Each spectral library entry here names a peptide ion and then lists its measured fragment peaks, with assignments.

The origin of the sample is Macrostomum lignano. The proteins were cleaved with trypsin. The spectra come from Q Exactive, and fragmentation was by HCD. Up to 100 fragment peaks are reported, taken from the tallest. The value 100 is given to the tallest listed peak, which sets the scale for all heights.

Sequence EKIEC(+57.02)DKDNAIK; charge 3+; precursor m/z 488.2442
101.071 4
101.108 2 <immonium K>
102.055 8 <a1>
103.022 2
110.072 5
115.021 3
127.087 2
129.066 4
129.102 100 <y1-H2O>
130.086 35 <y1-NH3>
132.011 2
133.043 4 <immonium C(cam)>
134.027 2
136.076 6
139.087 1
141.102 4
143.118 2
144.048 2
147.113 41 <y1>
155.081 3
157.134 2
158.092 2
160.043 7
167.093 1
173.128 3
175.119 6
176.020 4
178.053 40
183.113 1
185.128 2
186.087 2
186.124 2
187.144 2
193.097 2
194.030 2
195.076 5
195.113 3
197.128 2
197.165 1
200.139 2
201.123 3
210.025 9
215.139 7
218.150 4
220.108 1
222.124 8
223.108 2
226.118 3
230.077 3
232.126 2
240.134 27 <b2-H2O>
242.186 2 <y2-H2O>
243.134 5
258.144 3 <b2>
260.196 4 <y2>
270.181 2
299.171 1 <NAI internal>
301.114 3 <DNA internal>
325.223 2
331.234 3 <y3>
335.208 4
344.703 1 <y6++>
351.166 3
353.218 7 <b3-H2O>
367.160 2
371.229 3 <b3>
399.721 8
418.996 2
436.247 15
439.557 1
445.276 4 <y4>
468.208 5
482.231 8 <y8++>
482.262 1 <b4-H2O>
482.576 3
537.748 8 <y9-H2O++>
541.261 5
546.753 5 <y9++>
557.744 3 <b9-H2O++>
560.304 4 <y5>
579.266 3
581.293 3
593.264 3 <b10-H2O++>
603.294 8 <y10++>
642.291 1 <b5-H2O>
654.345 3
661.352 2
687.240 1
688.399 2 <y6>
704.266 2
725.383 2
757.320 2 <b6-H2O>
774.345 1
790.391 2
798.435 14
803.426 3 <y7>
833.308 2
946.391 2
963.457 3 <y8>
1185.522 2 <b10-H2O>
P(correct): 99%

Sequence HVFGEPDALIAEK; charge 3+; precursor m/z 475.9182
102.055 3 <immonium E>
103.055 1
104.053 1
110.072 14 <immonium H>
120.077 2
120.081 46 <immonium F>
129.103 13 <y1-H2O>
130.050 1
130.087 9 <y1-NH3>
133.043 1
133.086 10
136.076 16
141.103 1
143.118 5
147.113 31 <y1>
153.102 5
157.134 5
159.092 3
160.043 2
169.090 1
169.097 24
175.119 8
176.020 3
177.112 2
178.053 11
183.113 2
185.092 1
185.129 5
187.108 28
187.145 2
194.030 1
197.128 2
199.181 5
201.106 10
201.123 12
209.140 9 <a2>
213.087 8
215.103 20
215.140 5
219.149 1
227.177 2
229.101 13
233.165 2
235.108 8
237.135 11 <b2>
245.092 2
258.145 3 <y2-H2O>
260.198 3
262.119 14
263.103 2
264.072 7
276.155 1 <y2>
278.153 11
284.124 5 <GEP internal>
289.206 2
300.155 3 <DAL internal>
303.347 3
316.167 1
347.193 9 <y3>
351.204 1
357.196 4
359.134 1
366.193 2 <b3-H2O>
375.207 100
375.235 5
377.146 14
428.742 2 <y8++>
431.194 2 <FGEP internal>
441.225 2 <b4>
448.220 2
460.277 7 <y4>
474.274 11
488.318 7
570.267 10 <b5>
573.358 2 <y5>
588.317 7
644.398 2 <y6>
651.382 5
722.419 5
735.387 22
748.177 5
759.425 2 <y7>
782.348 2 <b7>
850.413 22
920.614 2
1131.644 1
1218.409 2
P(correct): 99%

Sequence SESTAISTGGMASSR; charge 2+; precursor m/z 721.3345
101.072 4
102.056 3 <immonium E>
105.066 4
110.072 11
120.081 2
126.055 3
129.103 11
130.086 2
133.043 2
136.076 5
143.082 1
145.097 2 <TA-CO internal>
147.113 6
153.066 1
154.050 2
157.134 4 <AI-CO internal>
158.093 2 <y1-NH3>
159.077 2 <TG internal>
161.092 1
169.097 2
171.077 14
173.092 4 <TA internal>
175.119 15 <y1>
176.019 1
178.054 14
185.129 3 <AI internal>
187.144 4
189.087 18 <a2>
199.071 2 <b2-H2O>
201.124 2 <IS internal>
209.103 1
210.026 5
212.041 4
213.033 1
215.103 2
215.139 4
217.082 32 <b2>
224.103 3
225.098 2
226.120 3
235.120 1
242.114 15 <STA-H2O internal>
243.098 4
248.070 1
260.125 7 <STA internal>
262.151 4 <y2>
270.109 5
270.145 1
282.109 2
286.104 11 <b3-H2O>
288.118 4
304.113 10 <b3>
319.106 1
329.146 1
345.214 2
349.183 4 <y3>
351.131 1
353.146 2
369.141 9
371.156 4
373.208 3 <STAI internal>
387.152 11 <b4-H2O>
395.156 2
399.150 1
404.159 1
412.184 3
413.167 5
420.220 4 <y4>
422.168 4
430.195 2
440.178 19
448.205 2 <a5>
458.188 17 <b5-H2O>
476.200 8 <b5>
527.209 2
551.261 2 <y5>
553.263 2
561.284 1 <a6>
571.271 2 <b6-H2O>
589.285 2 <b6>
608.283 8 <y6>
628.252 2
665.304 27 <y7>
748.221 3
750.354 1
766.352 27 <y8>
817.362 5
835.373 2 <y9-H2O>
853.384 100 <y9>
930.451 2
948.450 2 <y10-H2O>
966.469 55 <y10>
991.530 4
1028.413 2
1037.505 22 <y11>
1045.558 3
1094.525 1
1138.554 8 <y12>
1196.498 4
1225.584 9 <y13>
P(correct): 99%

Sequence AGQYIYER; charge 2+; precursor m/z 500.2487
101.071 75 <a2>
102.055 20 <immonium E>
103.022 8
106.050 5
110.072 16
112.087 12 <immonium R-NH3>
113.071 7
115.021 14
115.087 7
116.017 5
116.071 6
120.081 31
129.066 40 <b2>
129.102 58
130.065 9
130.086 14
133.043 11
134.027 5
136.076 85 <immonium Y>
140.082 6
141.066 5
141.102 14
142.032 5
143.118 14
144.048 9
146.092 15
147.113 16
155.081 5
157.108 9 <y1-H2O>
157.133 5
158.092 16 <y1-NH3>
159.092 24
160.043 24
166.086 6
167.093 9
169.061 8
169.097 6
169.134 8
171.113 7
173.128 12
175.119 70 <y1>
176.020 14
178.053 100
180.049 9
181.097 7
182.081 8
185.165 6
186.087 22
186.124 6
187.144 5
189.087 7
193.097 7
194.030 7
195.076 5
197.128 11
198.627 7
199.108 6
200.139 5
201.123 11
204.134 8
210.025 35
212.041 7
212.103 5
217.082 7
226.118 7
229.129 5 <a3>
234.125 6
242.150 6
247.108 21
248.160 5
249.159 9
254.149 10
255.145 20
257.124 26 <b3>
258.145 5
265.118 10
272.171 14
274.187 10
277.154 6
287.135 8 <y2-NH3>
293.113 7
304.161 15 <y2>
331.141 14
385.220 6
427.213 14 <y6-H2O++>
449.217 6 <y3-H2O>
450.197 9 <y3-NH3>
467.225 50 <y3>
491.295 21
580.308 43 <y4>
664.307 8
699.450 11
706.297 8
727.446 6
740.380 5
743.372 66 <y5>
842.511 6
854.404 8 <y6-NH3>
871.434 6 <y6>
928.452 7 <y7>
P(correct): 99%

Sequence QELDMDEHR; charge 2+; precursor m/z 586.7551
101.072 36 <a1>
102.056 8 <immonium E>
104.053 4 <immonium M>
110.072 46 <immonium H>
112.087 4 <immonium R-NH3>
115.087 20
116.071 8
120.081 5
127.086 4
129.066 21
129.103 55
130.086 18
133.043 6
133.061 15
136.076 30
141.102 6
147.113 27
155.082 4
157.109 7 <y1-H2O>
158.092 16 <y1-NH3>
159.077 6
167.082 6
169.097 6
169.134 4
171.114 5
173.129 8
175.119 100 <y1>
181.061 5
181.097 4
185.093 5
185.165 6
195.076 17
197.128 4
198.087 5
199.108 5
200.139 7
201.123 16 <LD-CO internal>
204.080 6
209.579 21
209.586 97
209.600 21
212.103 30
213.087 18
215.049 5
215.139 8
216.099 5
217.082 5 <DE-CO internal>
218.151 6
226.119 5
228.098 6
228.134 27
229.118 19 <LD internal>
230.113 21 <a2>
232.074 5
240.098 33 <b2-H2O>
240.133 5
241.082 20 <b2-NH3>
244.093 7
245.077 4 <DE internal>
253.166 6
257.125 4
258.109 25 <b2>
270.193 5
280.130 4
312.178 59 <y2>
326.146 5
341.218 14
342.215 5
353.182 8 <b3-H2O>
401.661 6 <y6++>
412.182 6
441.223 31 <y3>
468.207 11 <b4-H2O>
469.195 7 <b4-NH3>
556.246 28 <y4>
560.279 22
569.269 6
569.342 5
577.750 29 <precursor-H2O++>
625.331 7
631.318 5
670.266 4 <y5-NH3>
687.289 44 <y5>
689.295 5
702.352 7
705.315 5
706.318 7
714.275 5 <b6-H2O>
739.414 5
785.283 6 <y6-NH3>
802.315 47 <y6>
803.402 6
843.319 5 <b7-H2O>
853.391 7
900.457 10
915.402 42 <y7>
939.415 15
940.420 32
997.531 5
P(correct): 99%